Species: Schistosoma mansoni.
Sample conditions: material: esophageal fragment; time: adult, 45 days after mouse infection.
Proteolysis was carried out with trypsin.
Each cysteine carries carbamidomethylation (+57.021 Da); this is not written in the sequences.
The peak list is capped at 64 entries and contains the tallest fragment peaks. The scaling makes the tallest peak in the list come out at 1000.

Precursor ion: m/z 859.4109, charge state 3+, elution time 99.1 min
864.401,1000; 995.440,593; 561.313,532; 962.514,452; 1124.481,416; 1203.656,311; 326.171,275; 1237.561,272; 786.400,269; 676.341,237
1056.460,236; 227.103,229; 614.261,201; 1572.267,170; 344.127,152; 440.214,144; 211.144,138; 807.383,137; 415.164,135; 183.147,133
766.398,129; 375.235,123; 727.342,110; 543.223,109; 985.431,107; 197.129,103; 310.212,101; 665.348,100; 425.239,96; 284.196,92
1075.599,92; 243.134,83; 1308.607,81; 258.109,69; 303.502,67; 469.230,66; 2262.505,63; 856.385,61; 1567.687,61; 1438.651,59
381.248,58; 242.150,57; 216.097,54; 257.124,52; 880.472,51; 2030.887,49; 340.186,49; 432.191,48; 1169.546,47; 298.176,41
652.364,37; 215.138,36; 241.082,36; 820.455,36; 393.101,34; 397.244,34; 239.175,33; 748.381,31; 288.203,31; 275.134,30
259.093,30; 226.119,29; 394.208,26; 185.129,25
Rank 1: GIIPMDAQALEEALEMGMDWSLR, probability 99%
Modified residues: none
Theoretical neutral mass: 2575.2121 Da
Share of listed intensity explained: 53%
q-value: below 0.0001
From protein: RNA-splicing ligase RtcB homolog (A0A3Q0KHV1)
Residues: 159-181
Organism: Schistosoma mansoni
Precursor neutral mass: 2575.211 Da
Order taken from the database: G1-I3, M5-E12, L22-R23
Peak identities:
  183.15 internal-IP-CO
  185.13 internal-AL
  211.14 internal-IP
  215.14 internal-LE-CO
  241.08 internal-EE-H2O
  243.13 internal-LE
  259.09 internal-EE
  284.20 b3
  288.20 y2
  344.13 internal-PMD
  375.24 y3
  381.25 b4
  415.16 internal-PMDA
  543.22 internal-PMDAQ
  561.31 y4
  614.26 internal-PMDAQA
  676.34 y5
  807.38 y6
  864.40 y7
  995.44 y8
  1124.48 y9
  1237.56 y10
  1308.61 y11
Probably mixed in: TPVPIEEPVIQPLVAPVAGDIVLDAIPEVVSQQ [z=4] - y2 275.13, b3 298.18, b7 766.40, y7 786.40, b9 962.51, b10 1075.60, b11 1203.66